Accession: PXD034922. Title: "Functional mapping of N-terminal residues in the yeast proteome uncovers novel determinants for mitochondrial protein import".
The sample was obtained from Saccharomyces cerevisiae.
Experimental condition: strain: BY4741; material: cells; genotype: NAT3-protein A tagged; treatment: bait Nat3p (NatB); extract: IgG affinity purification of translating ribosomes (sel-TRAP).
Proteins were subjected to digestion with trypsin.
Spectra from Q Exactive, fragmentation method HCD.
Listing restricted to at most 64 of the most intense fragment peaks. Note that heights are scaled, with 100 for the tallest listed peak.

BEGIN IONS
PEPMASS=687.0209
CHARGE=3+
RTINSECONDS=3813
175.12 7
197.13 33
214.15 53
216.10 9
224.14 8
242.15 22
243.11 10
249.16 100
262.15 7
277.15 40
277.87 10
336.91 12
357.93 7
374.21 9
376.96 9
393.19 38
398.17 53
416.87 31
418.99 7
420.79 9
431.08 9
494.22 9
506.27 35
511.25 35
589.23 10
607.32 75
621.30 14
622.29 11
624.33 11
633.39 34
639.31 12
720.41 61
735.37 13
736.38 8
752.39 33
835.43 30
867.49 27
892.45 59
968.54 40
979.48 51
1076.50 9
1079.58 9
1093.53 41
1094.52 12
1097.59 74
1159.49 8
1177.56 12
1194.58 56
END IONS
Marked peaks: y1 +R (175.12); y2 +S (262.15); y3 +M (393.19); y4 +I (506.27); y5 +T (607.32); y7 +DL (835.43); y8 +G (892.45); y9 +S (979.48); y10 +N (1093.53); y11 +T (1194.58); b2 +QL (242.15); b6 (639.31); b7 +L (752.39); y10-NH3 (1076.50); y11-NH3 (1177.56); b2-H2O (224.14); b6-H2O (621.30); b6-NH3 (622.29); b7-NH3 (735.37); a2 (214.15); TN internal (216.10); PAND internal (398.17); PANDL internal (511.25); PANDLI internal (624.33)
Candidates: {"QLPANDLITNSGDLTIMSR": 0.99}
Modifications: none | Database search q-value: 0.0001 | Protein match: Tricalbin-1 (TCB1, Q12466) | Location: 981-999 | Taxon: Saccharomyces cerevisiae | Precursor neutral mass: 2058.041 Da